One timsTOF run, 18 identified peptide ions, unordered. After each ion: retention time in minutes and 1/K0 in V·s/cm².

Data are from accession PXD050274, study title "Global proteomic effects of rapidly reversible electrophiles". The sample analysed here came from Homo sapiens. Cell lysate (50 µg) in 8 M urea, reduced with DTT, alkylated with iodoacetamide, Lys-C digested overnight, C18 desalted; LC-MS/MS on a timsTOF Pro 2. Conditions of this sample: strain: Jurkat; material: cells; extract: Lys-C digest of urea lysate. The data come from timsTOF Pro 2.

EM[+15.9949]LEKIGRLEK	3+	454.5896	28.7	0.739
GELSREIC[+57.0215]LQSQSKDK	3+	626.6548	21.4	0.873
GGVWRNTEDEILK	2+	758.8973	28.4	1.044
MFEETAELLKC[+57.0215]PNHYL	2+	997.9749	38.9	1.222
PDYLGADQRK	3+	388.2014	18.2	0.725
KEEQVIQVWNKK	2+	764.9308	22.7	1.075
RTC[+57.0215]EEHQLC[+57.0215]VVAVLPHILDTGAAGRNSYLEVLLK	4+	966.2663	44.9	1.144
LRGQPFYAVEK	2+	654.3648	24.4	0.946
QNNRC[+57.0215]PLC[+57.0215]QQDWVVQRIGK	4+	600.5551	29.4	0.873
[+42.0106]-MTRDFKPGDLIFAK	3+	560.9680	38.6	0.801
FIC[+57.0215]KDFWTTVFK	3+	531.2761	41.5	0.853
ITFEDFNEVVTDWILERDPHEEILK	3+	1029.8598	52.1	1.135
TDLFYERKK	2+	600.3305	19.5	0.904
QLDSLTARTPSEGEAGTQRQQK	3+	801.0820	20.0	1.042
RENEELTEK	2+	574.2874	18.1	0.886
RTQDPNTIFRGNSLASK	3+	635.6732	23.5	0.912
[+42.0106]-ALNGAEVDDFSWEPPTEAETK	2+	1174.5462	44.1	1.257
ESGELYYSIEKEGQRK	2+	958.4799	24.5	1.168